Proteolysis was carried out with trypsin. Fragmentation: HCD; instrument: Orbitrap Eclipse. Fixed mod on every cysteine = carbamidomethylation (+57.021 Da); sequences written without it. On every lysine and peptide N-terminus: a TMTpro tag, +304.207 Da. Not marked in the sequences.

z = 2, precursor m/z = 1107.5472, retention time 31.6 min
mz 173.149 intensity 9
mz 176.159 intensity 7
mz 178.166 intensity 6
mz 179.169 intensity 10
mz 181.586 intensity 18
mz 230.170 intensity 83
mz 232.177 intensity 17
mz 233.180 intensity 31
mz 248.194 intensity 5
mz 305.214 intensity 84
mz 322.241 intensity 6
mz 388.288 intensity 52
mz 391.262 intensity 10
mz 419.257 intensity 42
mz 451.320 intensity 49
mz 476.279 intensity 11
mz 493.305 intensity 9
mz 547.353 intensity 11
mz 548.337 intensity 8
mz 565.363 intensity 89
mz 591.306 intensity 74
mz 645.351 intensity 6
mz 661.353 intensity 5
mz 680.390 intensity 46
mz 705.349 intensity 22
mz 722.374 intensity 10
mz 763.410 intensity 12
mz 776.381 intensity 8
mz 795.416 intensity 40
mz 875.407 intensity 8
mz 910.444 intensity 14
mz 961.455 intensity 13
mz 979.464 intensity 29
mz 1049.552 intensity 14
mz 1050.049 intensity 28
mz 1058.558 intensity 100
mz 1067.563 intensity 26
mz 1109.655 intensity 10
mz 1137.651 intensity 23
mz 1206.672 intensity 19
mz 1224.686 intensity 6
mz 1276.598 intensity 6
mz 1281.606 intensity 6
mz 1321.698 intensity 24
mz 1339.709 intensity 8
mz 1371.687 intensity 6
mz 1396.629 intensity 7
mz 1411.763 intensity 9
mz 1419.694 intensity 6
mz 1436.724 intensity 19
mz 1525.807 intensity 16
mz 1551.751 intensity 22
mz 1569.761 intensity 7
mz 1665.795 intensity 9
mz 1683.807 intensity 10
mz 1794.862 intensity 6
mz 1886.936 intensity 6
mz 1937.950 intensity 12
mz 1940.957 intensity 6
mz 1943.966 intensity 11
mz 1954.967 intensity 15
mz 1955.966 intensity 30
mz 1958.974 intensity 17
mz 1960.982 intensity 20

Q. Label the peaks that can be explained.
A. 451.32 (y1 +K), 565.36 (y2 +N), 680.39 (y3 +D), 795.42 (y4 +D), 910.44 (y5 +D), 419.26 (b1 +N), 476.28 (b2 +G), 591.31 (b3 +D), 705.35 (b4 +N), 1137.65 (b5 +K), 547.35 (y2-H2O), 548.34 (y2-NH3), 979.46 (y6-H3PO4), 1411.76 (y7-H3PO4), 1525.81 (y8-H3PO4), 763.41 (y8-H3PO4^2+), 1206.67 (b6-H3PO4), 1321.70 (b7-H3PO4), 661.35 (b7-H3PO4^2+), 1436.72 (b8-H3PO4), 1551.75 (b9-H3PO4), 776.38 (b9-H3PO4^2+), 1665.80 (b10-H3PO4), 391.26 (a1), 1109.66 (a5), 1058.56 (precursor-H3PO4^2+), 305.21 (intact tag)

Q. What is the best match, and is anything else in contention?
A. NGDNKS[Phospho]DDDNK 99%

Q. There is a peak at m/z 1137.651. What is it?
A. m/z 1137.651 is b5: the first 5 residues (NGDNK), charge 1+.

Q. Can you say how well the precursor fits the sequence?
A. The theoretical m/z is 1107.5464, which gives an error of +0.7 ppm.

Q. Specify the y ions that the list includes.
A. y1, y2, y3, y4 and y5.